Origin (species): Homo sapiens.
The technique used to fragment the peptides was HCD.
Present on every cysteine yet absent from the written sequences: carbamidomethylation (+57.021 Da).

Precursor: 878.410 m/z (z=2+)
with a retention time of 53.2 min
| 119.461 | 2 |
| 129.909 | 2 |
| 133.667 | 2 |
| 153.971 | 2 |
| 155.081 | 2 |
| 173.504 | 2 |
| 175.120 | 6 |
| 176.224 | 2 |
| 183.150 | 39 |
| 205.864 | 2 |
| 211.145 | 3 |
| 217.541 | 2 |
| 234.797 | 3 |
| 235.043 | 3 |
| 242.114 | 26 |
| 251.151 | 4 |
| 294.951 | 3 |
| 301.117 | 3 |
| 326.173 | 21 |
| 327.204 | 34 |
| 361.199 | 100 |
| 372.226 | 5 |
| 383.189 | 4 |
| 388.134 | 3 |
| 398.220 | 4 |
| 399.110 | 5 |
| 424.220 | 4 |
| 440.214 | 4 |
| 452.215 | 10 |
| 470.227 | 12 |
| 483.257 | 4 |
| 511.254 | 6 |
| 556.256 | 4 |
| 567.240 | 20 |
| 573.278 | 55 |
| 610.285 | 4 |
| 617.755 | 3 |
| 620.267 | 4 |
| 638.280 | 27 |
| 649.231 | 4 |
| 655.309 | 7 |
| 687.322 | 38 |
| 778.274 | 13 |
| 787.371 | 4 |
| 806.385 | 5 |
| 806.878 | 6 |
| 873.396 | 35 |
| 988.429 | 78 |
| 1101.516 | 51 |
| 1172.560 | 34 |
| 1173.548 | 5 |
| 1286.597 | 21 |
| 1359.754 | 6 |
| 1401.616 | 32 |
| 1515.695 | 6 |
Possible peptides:
* SGPIDNAIDWNPDWR, probability 99%
Modified residues: none; Theoretical neutral mass: 1754.8012 Da; Bond coverage: 12 of 14; Source protein: DNA-directed RNA polymerase III subunit RPC7-like (POLR3GL, Q9BT43); Residues: 97-111; Precursor neutral mass: 1754.805 Da; Stretches of unproven order: S1-G2, P12-D13
Annotation: 175.120 (y(1)) | 361.199 (y(2)) | 573.278 (y(4)) | 687.322 (y(5)) | 873.396 (y(6)) | 988.429 (y(7)) | 1101.516 (y(8)) | 1172.560 (y(9)) | 1286.597 (y(10)) | 1401.616 (y(11)) | 806.385 (y(13) 2+) | 242.114 (b(3)) | 470.227 (b(5)) | 655.309 (b(7)) | 556.256 (y(4)-NH3) | 452.215 (b(5)-H2O) | 567.240 (b(6)-NH3) | 638.280 (b(7)-NH3) | 155.081 (int. GP) | 183.150 (int. PI-CO) | 211.145 (int. PI) | 301.117 (int. DNA) | 326.173 (int. PID) | 440.214 (int. PIDN) | 511.254 (int. PIDNA)